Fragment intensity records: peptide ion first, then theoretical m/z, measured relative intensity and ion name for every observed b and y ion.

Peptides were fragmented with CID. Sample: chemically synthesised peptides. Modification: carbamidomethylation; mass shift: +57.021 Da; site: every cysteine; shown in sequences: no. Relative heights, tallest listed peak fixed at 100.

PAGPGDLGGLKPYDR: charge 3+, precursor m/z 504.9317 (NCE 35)
-----
* 169.097|5 "b2"
* 175.119|3 "y1"
* 226.119|3 "b3"
* 339.682|1 "y5 2+"
* 424.735|1 "y7 2+"
* 453.209|4 "y3"
* 495.220|10 "b6"
* 509.788|5 "y9 2+"
* 550.262|14 "y4"
* 595.812|2 "y11 2+"
* 644.338|20 "y12 2+"
* 669.838|8 "b14 2+"
* 672.849|100 "y13 2+"
* 678.357|3 "y5"
* 708.367|44 "y14 2+"
* 722.347|1 "b9"
* 835.431|2 "b10"
-----

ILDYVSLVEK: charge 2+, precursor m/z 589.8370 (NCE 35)
-----
* 227.175|22 "b2"
* 276.155|4 "y2"
* 342.202|12 "b3"
* 375.224|6 "y3"
* 476.753|7 "y8 2+"
* 488.308|9 "y4"
* 505.266|9 "b4"
* 533.295|5 "y9 2+"
* 575.340|33 "y5"
* 604.334|9 "b5"
* 674.408|23 "y6"
* 691.366|2 "b6"
* 804.450|3 "b7"
* 837.472|17 "y7"
* 903.519|6 "b8"
* 952.499|100 "y8"
* 1032.561|3 "b9"
* 1065.583|5 "y9"
-----

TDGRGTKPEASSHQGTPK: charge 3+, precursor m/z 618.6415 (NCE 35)
-----
* 244.166|24 "y2"
* 456.730|12 "y9 2+"
* 471.736|18 "b9 2+"
* 507.254|12 "b10 2+"
* 530.293|12 "y5"
* 550.770|41 "b11 2+"
* 569.778|59 "y11 2+"
* 588.274|6 "b6"
* 594.286|18 "b12 2+"
* 662.816|29 "b13 2+"
* 667.352|12 "y6"
* 716.369|41 "b7"
* 726.845|18 "b14 2+"
* 754.384|12 "y7"
* 755.356|18 "b15 2+"
* 805.880|100 "b16 2+"
* 841.416|18 "y8"
* 854.406|12 "b17 2+"
* 912.453|18 "y9"
* 942.464|6 "b9"
-----

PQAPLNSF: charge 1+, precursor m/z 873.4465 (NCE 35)
-----
* 297.156|6 "b3"
* 367.161|4 "y3"
* 394.208|3 "b4"
* 480.245|4 "y4"
* 507.293|10 "b5"
* 577.298|100 "y5"
* 621.336|14 "b6"
* 648.335|49 "y6"
* 708.367|21 "b7"
* 776.394|1 "y7"
-----

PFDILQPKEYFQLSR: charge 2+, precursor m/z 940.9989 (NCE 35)
-----
* 360.155|22 "b3"
* 470.269|2 "b8 2+"
* 471.738|5 "y7 2+"
* 473.239|13 "b4"
* 503.294|1 "y4"
* 584.311|5 "y9 2+"
* 586.324|8 "b5"
* 650.362|4 "y5"
* 704.883|2 "y11 2+"
* 714.382|12 "b6"
* 761.425|16 "y12 2+"
* 810.427|2 "b13 2+"
* 813.425|10 "y6"
* 818.938|7 "y13 2+"
* 892.473|3 "y14 2+"
* 1068.572|2 "b9"
* 1070.563|4 "y8"
* 1167.616|100 "y9"
* 1231.636|1 "b10"
* 1295.674|21 "y10"
* 1408.758|11 "y11"
-----

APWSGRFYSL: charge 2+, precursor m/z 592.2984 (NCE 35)
-----
* 169.097|2 "b2"
* 219.134|16 "y2"
* 355.176|13 "b3"
* 382.197|3 "y3"
* 401.703|1 "b7 2+"
* 415.214|1 "y7 2+"
* 442.208|12 "b4"
* 483.235|17 "b8 2+"
* 499.230|23 "b5"
* 508.253|43 "y8 2+"
* 526.751|46 "b9 2+"
* 529.266|2 "y4"
* 556.780|100 "y9 2+"
* 655.331|6 "b6"
* 685.367|2 "y5"
* 742.388|33 "y6"
* 802.399|8 "b7"
* 829.420|55 "y7"
* 965.463|31 "b8"
* 1015.500|43 "y8"
* 1052.495|5 "b9"
-----

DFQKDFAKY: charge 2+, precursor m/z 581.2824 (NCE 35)
-----
* 182.081|8 "y1"
* 263.103|19 "b2"
* 310.176|23 "y2"
* 381.213|10 "y3"
* 391.161|15 "b3"
* 426.698|1 "b7 2+"
* 450.235|10 "y7 2+"
* 490.745|17 "b8 2+"
* 519.256|9 "b4"
* 523.769|99 "y8 2+"
* 528.282|39 "y4"
* 634.283|41 "b5"
* 643.309|26 "y5"
* 771.404|36 "y6"
* 781.352|18 "b6"
* 852.389|100 "b7"
* 899.462|17 "y7"
* 980.484|21 "b8"
-----

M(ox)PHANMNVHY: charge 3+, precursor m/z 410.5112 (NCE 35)
-----
* 182.081|15 "y1"
* 209.608|2 "y3 2+"
* 227.099|2 "b4 2+"
* 245.095|2 "b2"
* 266.629|3 "y4 2+"
* 284.121|12 "b5 2+"
* 319.140|13 "y2"
* 332.150|10 "y5 2+"
* 349.641|3 "b6 2+"
* 382.154|25 "b3"
* 389.171|100 "y6 2+"
* 418.208|19 "y3"
* 424.690|3 "y7 2+"
* 453.191|4 "b4"
* 456.197|2 "b8 2+"
* 493.219|6 "y8 2+"
* 524.726|20 "b9 2+"
* 532.251|40 "y4"
* 541.745|24 "y9 2+"
* 567.234|11 "b5"
* 663.292|8 "y5"
* 698.275|2 "b6"
* 911.386|2 "b8"
-----

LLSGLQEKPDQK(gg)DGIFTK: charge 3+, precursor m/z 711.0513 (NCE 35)
-----
* 227.175|2 "b2"
* 314.207|1 "b3"
* 371.229|2 "b4"
* 395.229|1 "y3"
* 484.313|2 "b5"
* 525.783|2 "y8 2+"
* 565.334|4 "y5"
* 612.372|1 "b6"
* 631.822|3 "y10 2+"
* 680.361|3 "y6"
* 695.870|6 "y11 2+"
* 760.391|8 "y12 2+"
* 783.910|2 "b13 2+"
* 824.420|13 "y13 2+"
* 869.509|4 "b8"
* 880.963|3 "y14 2+"
* 909.473|9 "y15 2+"
* 922.499|1 "y7"
* 952.989|100 "y16 2+"
* 993.021|2 "b17 2+"
* 1009.531|4 "y17 2+"
* 1050.558|1 "y8"
* 1081.589|1 "b10"
* 1262.638|1 "y10"
-----

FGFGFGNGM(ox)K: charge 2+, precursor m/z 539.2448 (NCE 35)
-----
* 205.097|17 "b2"
* 294.148|2 "y2"
* 335.155|2 "y6 2+"
* 351.170|8 "y3"
* 352.166|18 "b3"
* 409.187|14 "b4"
* 437.200|88 "y8 2+"
* 465.213|15 "y4"
* 522.234|80 "y5"
* 556.255|14 "b5"
* 613.277|2 "b6"
* 669.302|36 "y6"
* 726.324|100 "y7"
* 727.320|31 "b7"
* 873.392|26 "y8"
* 930.414|18 "y9"
* 931.377|11 "b9"
-----

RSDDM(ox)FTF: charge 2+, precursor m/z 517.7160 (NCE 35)
-----
* 166.086|28 "y1"
* 267.134|19 "y2"
* 384.653|3 "b6 2+"
* 414.202|5 "y3"
* 435.177|100 "b7 2+"
* 474.194|3 "b4"
* 561.238|1 "y4"
* 621.230|9 "b5"
* 768.298|35 "b6"
* 869.346|83 "b7"
-----

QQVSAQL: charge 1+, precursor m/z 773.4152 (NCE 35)
-----
* 257.124|7 "b2"
* 260.160|14 "y2"
* 331.198|4 "y3"
* 356.193|19 "b3"
* 418.230|15 "y4"
* 443.225|12 "b4"
* 514.262|57 "b5"
* 517.298|40 "y5"
* 642.321|100 "b6"
* 645.357|3 "y6"
-----